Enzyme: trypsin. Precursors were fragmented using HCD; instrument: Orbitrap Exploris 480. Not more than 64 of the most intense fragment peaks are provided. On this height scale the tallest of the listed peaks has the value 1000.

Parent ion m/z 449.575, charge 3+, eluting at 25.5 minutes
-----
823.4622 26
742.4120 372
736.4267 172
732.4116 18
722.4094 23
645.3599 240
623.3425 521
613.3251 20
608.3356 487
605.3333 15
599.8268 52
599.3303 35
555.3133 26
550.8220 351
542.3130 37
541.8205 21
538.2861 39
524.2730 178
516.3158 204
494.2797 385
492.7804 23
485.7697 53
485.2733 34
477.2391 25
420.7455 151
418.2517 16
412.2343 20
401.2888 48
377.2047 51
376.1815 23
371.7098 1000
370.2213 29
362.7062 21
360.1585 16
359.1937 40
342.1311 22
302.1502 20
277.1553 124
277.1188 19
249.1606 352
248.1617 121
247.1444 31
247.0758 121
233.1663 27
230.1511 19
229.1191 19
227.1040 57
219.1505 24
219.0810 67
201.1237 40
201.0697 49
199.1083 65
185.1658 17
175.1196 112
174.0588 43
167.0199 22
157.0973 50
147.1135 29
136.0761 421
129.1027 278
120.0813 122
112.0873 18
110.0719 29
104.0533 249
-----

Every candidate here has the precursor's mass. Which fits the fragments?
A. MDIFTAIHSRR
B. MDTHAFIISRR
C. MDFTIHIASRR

A (MDIFTAIHSRR). b and y ions that find a matching peak: 10 for A, 5 for B and 6 for C.

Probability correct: 0.99
Fragment annotation:
104.0533 → immonium M
110.0719 → immonium H
112.0873 → immonium R-NH3
120.0813 → immonium F
175.1196 → y1
219.0810 → a2
247.0758 → b2
360.1585 → b3
370.2213 → y6^2+
412.2343 → y7-NH3^2+
418.2517 → y3
420.7455 → y7^2+
477.2391 → internal DIFT
485.2733 → y8-H2O^2+
485.7697 → y8-NH3^2+
494.2797 → y8^2+
538.2861 → y4-NH3
541.8205 → y9-H2O^2+
542.3130 → y9-NH3^2+
550.8220 → y9^2+
555.3133 → y4
599.3303 → y10-H2O^2+
599.8268 → y10-NH3^2+
608.3356 → y10^2+
722.4094 → y6-NH3
823.4622 → y7-NH3
Probably mixed in: YLVFETK/2 at m/z 450.25, with y1 147.1135, y2 248.1617, b2 277.1553, y3 377.2047, y4 524.2730, y5 623.3425, y6 736.4267